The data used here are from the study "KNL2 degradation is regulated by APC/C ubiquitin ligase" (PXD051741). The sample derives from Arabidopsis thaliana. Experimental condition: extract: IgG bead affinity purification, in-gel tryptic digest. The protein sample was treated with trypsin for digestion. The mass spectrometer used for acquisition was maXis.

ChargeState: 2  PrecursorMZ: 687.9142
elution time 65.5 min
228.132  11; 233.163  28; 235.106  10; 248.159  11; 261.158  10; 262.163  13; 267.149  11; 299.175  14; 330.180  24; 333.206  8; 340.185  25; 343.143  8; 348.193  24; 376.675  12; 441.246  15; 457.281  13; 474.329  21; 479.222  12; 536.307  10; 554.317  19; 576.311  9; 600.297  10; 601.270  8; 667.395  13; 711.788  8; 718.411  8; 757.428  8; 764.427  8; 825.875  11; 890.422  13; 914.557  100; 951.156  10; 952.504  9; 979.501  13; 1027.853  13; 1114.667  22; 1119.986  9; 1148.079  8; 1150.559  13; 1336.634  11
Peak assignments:
a2	233.163
y2	248.159
b2	261.158
b3-H2O	330.180
int. LPE	340.185
b3	348.193
y4	474.329
int. PELTL	554.317
y8	914.557
y10	1114.667
Sequence: IFSLPELTLITK (good)
Modified residues: none; Elemental formula: C66H111N13O18; Calculated mass: 1373.8170 Da; Mass error: -2.3 ppm; Intensity explained: 47%; Bonds covered: 5 of 11; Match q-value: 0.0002; Stretches of unproven order: I1-F2, P5-T8, T11-K12